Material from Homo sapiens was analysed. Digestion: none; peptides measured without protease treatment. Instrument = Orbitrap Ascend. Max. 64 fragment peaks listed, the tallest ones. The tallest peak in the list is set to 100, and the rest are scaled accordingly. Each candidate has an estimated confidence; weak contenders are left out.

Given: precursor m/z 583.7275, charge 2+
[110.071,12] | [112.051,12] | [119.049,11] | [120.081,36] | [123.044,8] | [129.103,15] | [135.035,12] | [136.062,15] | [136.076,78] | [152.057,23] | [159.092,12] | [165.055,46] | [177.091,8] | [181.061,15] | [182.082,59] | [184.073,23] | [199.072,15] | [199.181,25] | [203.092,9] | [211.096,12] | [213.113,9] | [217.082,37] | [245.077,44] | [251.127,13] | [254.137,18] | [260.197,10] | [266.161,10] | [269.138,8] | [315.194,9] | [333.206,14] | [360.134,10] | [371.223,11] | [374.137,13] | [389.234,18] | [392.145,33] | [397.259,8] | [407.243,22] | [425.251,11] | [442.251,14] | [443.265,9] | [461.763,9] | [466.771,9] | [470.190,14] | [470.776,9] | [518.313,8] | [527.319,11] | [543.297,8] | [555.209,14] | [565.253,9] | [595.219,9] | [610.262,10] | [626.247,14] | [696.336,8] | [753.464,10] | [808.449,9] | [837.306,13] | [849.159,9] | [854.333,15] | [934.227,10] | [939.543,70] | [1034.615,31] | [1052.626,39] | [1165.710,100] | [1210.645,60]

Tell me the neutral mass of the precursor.
1165.440 Da, from (m/z − 1.00728) × 2.

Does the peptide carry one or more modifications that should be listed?
None to report.

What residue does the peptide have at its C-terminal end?
Tyrosine, i.e. Y.

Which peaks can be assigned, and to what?
ion	m/z
F immonium	120.081
Y immonium	136.076
y(1)	182.082
a(2)	217.082
b(2)	245.077
internal NNM	360.134
b(3)-H2O	374.137
b(3)	392.145
b(4)	555.209
y(5)-NH3	595.219
b(5)	626.247
b(7)-NH3	837.306
b(7)	854.333

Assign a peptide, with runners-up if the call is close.
DEFYANNMY
Reliability: near certain

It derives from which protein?
Vacuolar protein sorting-associated protein 45 (VPS45, Q9NRW7), residues 269 to 277.

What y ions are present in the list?
y1.

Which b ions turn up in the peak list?
b2, b3, b4, b5 and b7.

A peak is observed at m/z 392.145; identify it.
The ion observed at m/z 392.145 is b(3). It represents the first 3 residues (DEF), charge 1+.